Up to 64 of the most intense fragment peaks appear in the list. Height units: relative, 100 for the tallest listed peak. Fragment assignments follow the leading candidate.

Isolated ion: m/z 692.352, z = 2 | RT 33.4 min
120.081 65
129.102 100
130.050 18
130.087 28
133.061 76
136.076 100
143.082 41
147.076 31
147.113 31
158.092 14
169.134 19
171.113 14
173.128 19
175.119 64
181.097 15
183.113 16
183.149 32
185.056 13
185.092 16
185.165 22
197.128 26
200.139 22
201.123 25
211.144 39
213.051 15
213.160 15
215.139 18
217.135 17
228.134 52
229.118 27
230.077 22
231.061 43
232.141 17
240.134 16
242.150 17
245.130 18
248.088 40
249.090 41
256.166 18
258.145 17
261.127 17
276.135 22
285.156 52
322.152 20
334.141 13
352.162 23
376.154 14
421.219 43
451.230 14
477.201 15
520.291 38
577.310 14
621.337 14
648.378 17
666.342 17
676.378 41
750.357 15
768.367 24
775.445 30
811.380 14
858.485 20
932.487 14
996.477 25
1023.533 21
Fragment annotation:
mz,ion
133.061,y1 +N
248.088,y2 +D
143.082,b2 +AA
256.166,b3 +L
577.310,b6 +PSH
676.378,b7 +V
775.445,b8 +V
1023.533,b10 +TM[Oxidation]
230.077,y2-H2O
231.061,y2-NH3
858.485,b9-H2O
322.152,PSH internal
376.154,M[Oxidation]LD internal
421.219,PSHV internal
477.201,TM[Oxidation]LD internal
520.291,PSHVV internal
621.337,PSHVVT internal
Likeliest peptide: AALPSHVVTM[Oxidation]LDN
Est. probability: 0.99
Chemical formula: C59H98N16O20S
Calculated monoisotopic mass: 1382.6864 Da
Explained intensity: 29%
Backbone bonds with an ion: 8 of 12
Measured neutral mass: 1382.689 Da
Order not shown by the fragments: P4-H6, T9-M10

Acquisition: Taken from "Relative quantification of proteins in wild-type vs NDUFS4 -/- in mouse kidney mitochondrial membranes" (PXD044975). Sample species: Mus musculus. The sample: material: kidney mitochondrial membranes; genotype: wild type; health: healthy; time: age 4-5 weeks. Proteins were subjected to digestion with trypsin. Instrument used: Q Exactive HF. Fragmentation used: HCD.